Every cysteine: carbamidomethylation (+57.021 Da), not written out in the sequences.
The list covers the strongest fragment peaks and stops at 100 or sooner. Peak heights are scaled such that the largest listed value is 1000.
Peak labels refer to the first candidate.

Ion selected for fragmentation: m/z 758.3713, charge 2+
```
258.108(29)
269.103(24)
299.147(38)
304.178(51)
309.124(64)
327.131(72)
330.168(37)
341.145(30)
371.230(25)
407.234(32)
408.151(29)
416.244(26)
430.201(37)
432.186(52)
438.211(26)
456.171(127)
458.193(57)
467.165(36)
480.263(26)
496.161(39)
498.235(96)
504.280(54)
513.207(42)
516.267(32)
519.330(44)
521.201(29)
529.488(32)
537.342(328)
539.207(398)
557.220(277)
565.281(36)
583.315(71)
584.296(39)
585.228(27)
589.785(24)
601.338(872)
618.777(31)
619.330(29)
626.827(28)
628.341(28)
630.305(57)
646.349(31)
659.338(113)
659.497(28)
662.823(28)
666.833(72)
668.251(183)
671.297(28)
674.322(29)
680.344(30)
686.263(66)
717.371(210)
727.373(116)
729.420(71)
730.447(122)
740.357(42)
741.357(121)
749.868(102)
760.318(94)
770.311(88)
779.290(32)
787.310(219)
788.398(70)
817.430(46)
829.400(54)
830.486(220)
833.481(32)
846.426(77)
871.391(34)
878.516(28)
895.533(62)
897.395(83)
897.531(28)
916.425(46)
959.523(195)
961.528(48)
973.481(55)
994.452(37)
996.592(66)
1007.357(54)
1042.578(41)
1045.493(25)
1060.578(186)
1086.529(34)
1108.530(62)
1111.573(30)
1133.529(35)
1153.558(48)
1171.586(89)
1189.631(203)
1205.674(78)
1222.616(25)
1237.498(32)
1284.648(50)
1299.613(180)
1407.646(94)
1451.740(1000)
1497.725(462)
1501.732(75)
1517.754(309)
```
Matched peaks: y3 407.234 | y4 504.280 | y5 601.338 | y6 729.420 | y7 830.486 | y8 959.523 | y8^2+ 480.263 | y9 1060.578 | y10 1189.631 | y11^2+ 659.338 | b3 327.131 | b4 456.171 | b5 557.220 | b6 686.263 | b7 787.310 | b11 1222.616 | y5-CH4SO 537.342 | y9-H2O 1042.578 | y10-H2O 1171.586 | b3-H2O 309.124 | b5-H2O 539.207 | b6-H2O 668.251 | b8-H2O 897.395 | b9-H2O 994.452 | prec-NH3^2+ 749.868
Hits:
* [Gln->pyro-Glu]-QSQETETKPPIM[Oxidation]K, 99%
Formula: C64H106N16O24S
Monoisotopic mass: 1514.7287 Da
Intensity explained: 43%
Cleavages seen: 10 of 12
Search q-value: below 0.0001
Observed mass: 1514.728 Da

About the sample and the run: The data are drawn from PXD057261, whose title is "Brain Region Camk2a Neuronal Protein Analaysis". The origin of the sample is Mus musculus. Brain tissue sonicated in urea/SDS lysis buffer, lipid and nucleic acid removal, pre-clearing, enrichment of azide-labelled proteins on DBCO agarose beads, digestion, desalting; nanoElute C18 25 cm, 32 min gradient, timsTOF Pro DDA-PASEF. Conditions of this sample: extract: BONCAT-labelled protein enrichment (DBCO beads). Digestion was done with trypsin. Data were collected on timsTOF Pro.